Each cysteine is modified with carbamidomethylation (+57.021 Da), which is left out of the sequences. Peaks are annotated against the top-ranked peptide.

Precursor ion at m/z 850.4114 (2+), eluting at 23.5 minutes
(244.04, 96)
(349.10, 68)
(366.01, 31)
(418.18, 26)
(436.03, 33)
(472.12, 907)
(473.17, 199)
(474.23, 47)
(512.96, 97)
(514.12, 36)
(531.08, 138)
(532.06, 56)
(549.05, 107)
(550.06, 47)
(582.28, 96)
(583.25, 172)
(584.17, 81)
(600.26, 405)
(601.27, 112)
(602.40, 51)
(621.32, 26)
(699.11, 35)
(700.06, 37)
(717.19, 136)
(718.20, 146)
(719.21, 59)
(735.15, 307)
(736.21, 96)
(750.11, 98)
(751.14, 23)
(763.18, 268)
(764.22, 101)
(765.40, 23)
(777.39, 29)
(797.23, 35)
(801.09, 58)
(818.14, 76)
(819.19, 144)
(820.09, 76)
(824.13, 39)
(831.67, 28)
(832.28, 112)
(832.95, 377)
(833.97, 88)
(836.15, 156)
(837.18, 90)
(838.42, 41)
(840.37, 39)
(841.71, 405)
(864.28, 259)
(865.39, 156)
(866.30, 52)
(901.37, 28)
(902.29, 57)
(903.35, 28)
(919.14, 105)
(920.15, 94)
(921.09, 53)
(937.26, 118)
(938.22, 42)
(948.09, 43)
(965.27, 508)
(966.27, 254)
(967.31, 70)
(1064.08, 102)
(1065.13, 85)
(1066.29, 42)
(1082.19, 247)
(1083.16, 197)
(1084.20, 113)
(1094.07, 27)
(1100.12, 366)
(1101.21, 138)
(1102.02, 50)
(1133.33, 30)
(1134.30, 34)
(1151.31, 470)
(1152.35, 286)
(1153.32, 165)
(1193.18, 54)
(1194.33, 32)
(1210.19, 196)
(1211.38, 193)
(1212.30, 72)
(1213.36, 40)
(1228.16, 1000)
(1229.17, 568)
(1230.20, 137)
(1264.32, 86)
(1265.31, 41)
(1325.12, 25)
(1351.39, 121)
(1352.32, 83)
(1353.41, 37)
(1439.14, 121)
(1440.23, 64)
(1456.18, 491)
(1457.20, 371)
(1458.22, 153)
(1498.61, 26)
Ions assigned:
ion	m/z
y2	244.04
y4	472.12
y5	600.26
y6	763.18
y7	864.28
y8	965.27
y9	1151.31
y10	1264.32
y11	1351.39
y12	1498.61
b3	349.10
b4	436.03
b5	549.05
b6	735.15
b7	836.15
b8	937.26
b9	1100.12
b10	1228.16
b12	1456.18
y9-H2O	1133.33
y9-NH3	1134.30
b4-H2O	418.18
b5-H2O	531.08
b6-H2O	717.19
b6-NH3	718.20
b7-H2O	818.14
b7-NH3	819.19
b8-H2O	919.14
b9-H2O	1082.19
y4 isotope	473.17
b5 isotope	550.06
y5 isotope	601.27
b6-NH3 isotope	719.21
b6 isotope	736.21
y6 isotope	764.22
b7-NH3 isotope	820.09
b7 isotope	837.18
y7 isotope	865.39
b8 isotope	938.22
y8 isotope	966.27
b9-H2O isotope	1083.16
b9 isotope	1101.21
y9 isotope	1152.35
b10 isotope	1229.17
y10 isotope	1265.31
y11 isotope	1352.32
b12 isotope	1457.20
Rank 1: NSFSLWTTYQPMPK - 0.99
Formula: C79H114N18O22S | Calculated mass: 1698.8076 Da | Cleavages seen: 10 of 13 | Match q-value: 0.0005

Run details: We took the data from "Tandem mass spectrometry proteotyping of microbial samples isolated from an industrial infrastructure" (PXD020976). enzyme=trypsin. Instrument for these spectra: LTQ Orbitrap. MS2 resolution: low (0.5 m/z tolerance).